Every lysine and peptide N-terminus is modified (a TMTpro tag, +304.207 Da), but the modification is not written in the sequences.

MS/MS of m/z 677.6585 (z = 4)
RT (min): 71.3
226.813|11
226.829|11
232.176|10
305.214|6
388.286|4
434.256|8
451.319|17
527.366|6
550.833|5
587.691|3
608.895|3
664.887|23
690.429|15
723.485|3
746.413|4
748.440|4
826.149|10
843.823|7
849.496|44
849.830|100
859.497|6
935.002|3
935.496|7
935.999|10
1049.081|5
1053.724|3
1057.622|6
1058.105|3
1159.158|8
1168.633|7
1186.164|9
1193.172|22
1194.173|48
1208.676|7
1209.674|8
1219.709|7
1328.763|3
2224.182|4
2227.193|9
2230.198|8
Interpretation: EFSKLDYYGLKK
Match confidence: 99%
Could also be: nothing close
Elemental formula: C103[13C]28H207N19[15N]8O32
Share of listed intensity explained: 20%
Backbone bonds with an ion: 6 of 11
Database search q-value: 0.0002
Precursor neutral mass: 2706.605 Da
Order not shown by the fragments: F2-K4, L5-D6, G9-K11
Ions assigned: 451.32 -> y1+, 1053.72 -> y4+, 527.37 -> y4++, 608.90 -> y5++, 690.43 -> y6++, 434.26 -> b1+, 550.83 -> b4++, 1328.76 -> b6+, 664.89 -> b6++, 746.41 -> b7++, 305.21 -> tag ion

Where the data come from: Enzyme used for proteolysis: trypsin. The instrument used was Orbitrap Fusion Lumos.